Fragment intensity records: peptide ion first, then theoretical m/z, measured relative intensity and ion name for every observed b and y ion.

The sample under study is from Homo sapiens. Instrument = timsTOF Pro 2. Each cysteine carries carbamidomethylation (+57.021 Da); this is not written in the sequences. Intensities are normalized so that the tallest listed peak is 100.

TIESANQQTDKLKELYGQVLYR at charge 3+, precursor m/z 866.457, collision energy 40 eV
344.182|44 b3
634.854|100 y10++
735.415|66 y6
850.447|32 b15++
898.478|69 y7
991.539|9 y16++
1011.562|52 y8
1048.560|88 y17++
1140.605|31 y9
1192.116|72 y20++

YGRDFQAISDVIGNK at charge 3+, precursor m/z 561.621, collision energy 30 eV
261.156|24 y2
318.177|33 y3
366.698|12 y7++
384.177|47 b6++
419.696|31 b7++
423.240|7 y8++
431.261|37 y4
476.238|53 b8++
492.220|64 b4
530.330|72 y5
577.267|29 b10++
639.289|30 b5
645.357|51 y6
711.854|33 b13++
731.886|26 y13++
732.389|100 y7
760.397|35 y14++
767.347|26 b6
838.384|48 b7
845.473|31 y8
916.510|23 y9
951.468|10 b8
1153.527|25 b10
1252.596|31 b11

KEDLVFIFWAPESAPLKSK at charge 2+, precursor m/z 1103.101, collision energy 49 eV
572.377|100 y5
585.324|34 b5
845.477|50 b7
956.541|42 y9
992.545|42 b8
1027.578|45 y10
1178.625|23 b9
1213.658|46 y11
1360.726|43 y12

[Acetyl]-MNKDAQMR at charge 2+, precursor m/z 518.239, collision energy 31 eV
288.101|53 b2
416.196|50 b3
434.218|78 y3
505.255|82 y4
531.223|83 b4
602.260|22 b5
620.282|100 y5
730.319|61 b6
748.377|69 y6
861.359|92 b7
862.420|87 y7

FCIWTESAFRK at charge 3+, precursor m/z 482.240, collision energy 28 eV
308.106|66 b2
369.201|44 y6++
419.725|67 y7++
421.190|80 b3
450.282|20 y3
512.764|100 y8++
521.319|55 y4
569.306|35 y9++
607.270|31 b4
608.352|45 y5
649.322|40 y10++
708.317|39 b5
737.394|35 y6
838.442|95 y7
1024.521|43 y8
1137.605|27 y9

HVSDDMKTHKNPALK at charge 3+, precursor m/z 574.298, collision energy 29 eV
237.135|100 b2
260.197|47 y2
324.167|47 b3
404.245|45 y7++
428.287|44 y4
439.194|57 b4
454.769|38 y8++
457.705|43 b8++
526.235|56 b9++
542.330|26 y5
554.221|41 b5
584.337|54 y10++
670.425|24 y6
685.261|20 b6
695.830|37 b12++
731.349|46 b13++
742.880|98 y13++
787.891|39 b14++
792.414|70 y14++
807.484|38 y7
813.356|19 b7
908.531|24 y8
914.404|30 b8
1051.463|16 b9

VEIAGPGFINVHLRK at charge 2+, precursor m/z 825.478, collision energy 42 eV
342.202|45 b3
413.239|27 b4
416.298|51 y3
470.261|50 b5
553.357|100 y4
652.425|51 y5
766.468|64 y6
771.404|16 b8
879.552|13 y7
1026.621|31 y8
1083.642|43 y9
1180.695|39 y10
1234.658|9 b12
1237.716|44 y11
1308.754|28 y12
1421.838|21 y13

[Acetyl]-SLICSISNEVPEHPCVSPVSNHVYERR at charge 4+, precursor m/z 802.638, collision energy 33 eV
243.134|100 b2
356.218|70 b3
516.249|34 b4
603.281|32 b5
623.326|23 y4
672.344|23 y11++
716.365|75 b6
801.894|39 y13++
803.383|42 b14++
803.397|18 b7
850.420|38 y14++
983.471|38 y16++
1031.997|27 y17++
1046.482|28 b9
1145.551|28 b10
1146.053|27 y19++
1246.590|26 y21++

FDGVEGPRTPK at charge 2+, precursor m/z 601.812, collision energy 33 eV
263.103|60 b2
320.124|72 b3
345.213|54 y3
548.235|100 b5
598.367|58 y5
605.257|39 b6
655.389|69 y6
784.431|70 y7
940.521|38 y9
959.458|7 b9
1055.548|61 y10

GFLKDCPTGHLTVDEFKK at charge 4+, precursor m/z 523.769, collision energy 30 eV
276.163|30 y4++
422.276|100 y3
433.735|21 y7++
446.276|20 b4
551.319|18 y4
557.261|43 b10++
558.806|33 y9++
561.303|28 b5
587.317|40 y10++
613.803|53 b11++
637.841|35 y11++
664.327|31 b12++
666.346|45 y5
686.367|28 y12++
713.861|37 b13++
721.334|19 b6
765.414|20 y6
766.382|34 y13++
771.375|19 b14++
823.896|69 y14++
866.462|26 y7
887.943|21 y15++
909.430|28 b16++
919.434|23 b8
944.485|40 y16++
976.456|14 b9
979.546|21 y8
1116.605|33 y9
1173.626|3 y10
1226.599|18 b11
1274.674|18 y11
1371.727|16 y12